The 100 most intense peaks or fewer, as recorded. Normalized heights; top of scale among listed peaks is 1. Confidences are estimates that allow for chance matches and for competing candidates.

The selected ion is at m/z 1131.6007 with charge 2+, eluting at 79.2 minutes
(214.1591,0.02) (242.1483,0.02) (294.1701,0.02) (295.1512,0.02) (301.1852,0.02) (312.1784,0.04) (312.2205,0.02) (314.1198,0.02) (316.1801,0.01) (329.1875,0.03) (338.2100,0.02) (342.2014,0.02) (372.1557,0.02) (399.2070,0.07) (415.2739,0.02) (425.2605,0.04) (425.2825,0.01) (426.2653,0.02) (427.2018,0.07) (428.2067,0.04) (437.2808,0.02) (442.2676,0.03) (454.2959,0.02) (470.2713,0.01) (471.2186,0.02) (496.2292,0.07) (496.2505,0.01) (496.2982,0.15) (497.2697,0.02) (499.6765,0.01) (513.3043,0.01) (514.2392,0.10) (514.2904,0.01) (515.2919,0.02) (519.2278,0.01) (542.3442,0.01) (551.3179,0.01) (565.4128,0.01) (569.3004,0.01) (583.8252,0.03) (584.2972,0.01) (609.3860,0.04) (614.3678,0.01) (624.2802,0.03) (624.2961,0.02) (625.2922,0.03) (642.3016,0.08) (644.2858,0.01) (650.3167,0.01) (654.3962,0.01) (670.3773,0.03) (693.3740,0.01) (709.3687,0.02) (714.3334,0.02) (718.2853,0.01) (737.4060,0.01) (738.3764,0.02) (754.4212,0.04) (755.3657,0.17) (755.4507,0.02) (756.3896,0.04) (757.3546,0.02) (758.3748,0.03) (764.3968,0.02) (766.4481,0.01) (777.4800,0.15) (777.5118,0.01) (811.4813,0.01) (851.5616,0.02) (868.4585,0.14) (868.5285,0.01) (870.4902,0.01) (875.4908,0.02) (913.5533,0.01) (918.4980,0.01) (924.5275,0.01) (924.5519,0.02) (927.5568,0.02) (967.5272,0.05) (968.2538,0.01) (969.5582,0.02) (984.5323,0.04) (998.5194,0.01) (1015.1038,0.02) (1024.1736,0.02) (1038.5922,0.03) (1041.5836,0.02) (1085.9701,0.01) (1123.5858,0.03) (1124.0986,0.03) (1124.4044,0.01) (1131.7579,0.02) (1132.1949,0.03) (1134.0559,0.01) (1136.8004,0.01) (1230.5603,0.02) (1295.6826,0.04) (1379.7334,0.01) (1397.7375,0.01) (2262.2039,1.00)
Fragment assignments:
y2 +HR	312.1784
y3 +I	425.2605
y4 +A	496.2982
y5 +I	609.3860
y7 +PA	777.4800
y8 +F	924.5519
y9 +N	1038.5922
y10^2+ +Q	583.8252
y11 +E	1295.6826
y13^2+ +LV	754.4212
y16^2+ +SQL	918.4980
b3 +C[+39.9949]VA	314.1198
b4 +L	427.2018
b5 +S	514.2392
b6 +Q	642.3016
b7 +L	755.3657
b8 +L	868.4585
b9 +V	967.5272
y2-H2O	294.1701
y2-NH3	295.1512
b5-H2O	496.2292
b6-H2O	624.2802
a4	399.2070
precursor	2262.2039
int(LVE)	342.2014
int(LSQL)	442.2676
int(VEQN)	471.2186
y3 iso1	426.2653
b4 iso1	428.2067
Possible sequences: {"C[+39.9949]VALSQLLVEQNFPAIAIHR": "leaning"}
Precursor neutral mass: 2261.187 Da

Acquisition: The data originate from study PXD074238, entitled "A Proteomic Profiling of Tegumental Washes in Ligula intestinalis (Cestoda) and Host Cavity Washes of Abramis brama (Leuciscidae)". Sample details: extract: PBS wash with protease inhibitors. The protease here was trypsin. These spectra were measured on timsTOF Pro.